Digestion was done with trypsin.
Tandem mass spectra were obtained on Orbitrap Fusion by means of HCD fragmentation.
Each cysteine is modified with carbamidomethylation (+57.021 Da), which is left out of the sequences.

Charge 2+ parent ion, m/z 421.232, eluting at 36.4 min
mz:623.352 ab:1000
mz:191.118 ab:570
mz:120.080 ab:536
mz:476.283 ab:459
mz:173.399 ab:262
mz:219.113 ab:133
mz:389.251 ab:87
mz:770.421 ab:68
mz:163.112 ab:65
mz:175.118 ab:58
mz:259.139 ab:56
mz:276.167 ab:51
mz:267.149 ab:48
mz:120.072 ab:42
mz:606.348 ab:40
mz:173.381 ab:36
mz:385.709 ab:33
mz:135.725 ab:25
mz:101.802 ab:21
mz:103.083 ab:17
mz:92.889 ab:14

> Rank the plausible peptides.
  AFFSITR [99%]

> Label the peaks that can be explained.
imm. F at 120.080; y_1 at 175.118; a_2 at 191.118; b_2 at 219.113; y_2-NH3 at 259.139; y_2 at 276.167; y_6^2 at 385.709; y_3 at 389.251; y_4 at 476.283; y_5 at 623.352; y_6 at 770.421